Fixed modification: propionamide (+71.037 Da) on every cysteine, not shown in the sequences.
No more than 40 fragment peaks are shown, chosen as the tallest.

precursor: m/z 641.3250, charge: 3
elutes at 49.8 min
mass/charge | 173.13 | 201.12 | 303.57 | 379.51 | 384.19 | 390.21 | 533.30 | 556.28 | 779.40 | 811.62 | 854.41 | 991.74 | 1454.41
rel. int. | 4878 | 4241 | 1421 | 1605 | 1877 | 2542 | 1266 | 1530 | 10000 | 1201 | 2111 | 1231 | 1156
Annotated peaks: 384.19 (y3), 779.40 (y7), 390.21 (y7++), 201.12 (b2), 173.13 (a2)
Best candidate: SIATAEQNQTVPGIQHDL
Confidence: low, 60%
Next best: something else (low, 40%)
Precursor neutral mass: 1920.953 Da

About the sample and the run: The sample is from Bos taurus. Sample details: strain: German Holstein; material: kidney cortex and medulla; medium: total mixed ration, 15% crude protein. Protein cleavage by trypsin. Data were collected on Q Exactive HF.